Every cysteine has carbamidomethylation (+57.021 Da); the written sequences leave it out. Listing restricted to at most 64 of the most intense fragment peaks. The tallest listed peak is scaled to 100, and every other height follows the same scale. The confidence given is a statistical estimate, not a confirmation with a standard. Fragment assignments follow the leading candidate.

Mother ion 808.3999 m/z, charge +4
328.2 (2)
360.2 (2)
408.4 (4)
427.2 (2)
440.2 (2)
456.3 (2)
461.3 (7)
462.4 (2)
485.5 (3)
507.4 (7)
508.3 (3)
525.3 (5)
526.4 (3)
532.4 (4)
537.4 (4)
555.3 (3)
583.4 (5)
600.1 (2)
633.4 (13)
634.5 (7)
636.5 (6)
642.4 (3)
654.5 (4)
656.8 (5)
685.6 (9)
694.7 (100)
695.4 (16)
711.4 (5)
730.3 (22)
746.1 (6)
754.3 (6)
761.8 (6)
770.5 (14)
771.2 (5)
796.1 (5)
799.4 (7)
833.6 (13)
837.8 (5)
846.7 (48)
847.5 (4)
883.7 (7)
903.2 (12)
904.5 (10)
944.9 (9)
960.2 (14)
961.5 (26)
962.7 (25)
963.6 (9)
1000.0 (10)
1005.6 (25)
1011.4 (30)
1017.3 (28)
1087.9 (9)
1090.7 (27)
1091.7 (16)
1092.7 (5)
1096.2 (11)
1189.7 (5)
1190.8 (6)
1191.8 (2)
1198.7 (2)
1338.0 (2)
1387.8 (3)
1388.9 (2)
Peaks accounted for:
694.7: y(12) 2+
846.7: y(15) 2+ +SDT
903.2: y(16) 2+ +L
960.2: y(17) 2+ +N
1017.3: y(18) 2+ +N
1096.2: y(20) 2+ +SA
944.9: y(26) 3+
1011.4: y(28) 3+ +QA
583.4: b(6)
711.4: b(7) +K
485.5: b(9) 2+ +EE
1198.7: b(12) +ASA
656.8: b(13) 2+ +N
770.5: b(15) 2+ +NL
Peptide candidates:
- AQQAAIKEEASANNLSDTSQEAQEIQEAKK - 90%
Modifications: none | Theoretical neutral mass: 3229.5699 Da | Error: +0.2 ppm | Bonds covered: 11 of 29 | Protein: Uncharacterized protein (NWMN_1631, A0A0H3KH29) | Species: Staphylococcus aureus | Neutral mass: 3229.570 Da | Order not fixed by the main ion series: A1-Q2, Q3-A4, A5-I6, S11-A12, S16-T18, S19-K30

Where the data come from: Sample: Staphylococcus aureus subsp. aureus str. Newman. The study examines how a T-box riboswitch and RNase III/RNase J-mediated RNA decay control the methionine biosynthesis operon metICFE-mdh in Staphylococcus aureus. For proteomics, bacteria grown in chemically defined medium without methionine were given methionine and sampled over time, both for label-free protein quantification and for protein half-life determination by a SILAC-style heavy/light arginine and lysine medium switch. Recorded for this sample: strain: Newman; material: cells; medium: chemically defined medium without methionine; treatment: methionine addition after methionine deprivation; dose: 10 mM methionine. Peptides were produced with trypsin as the protease. Fragment m/z values are accurate only to about 0.5.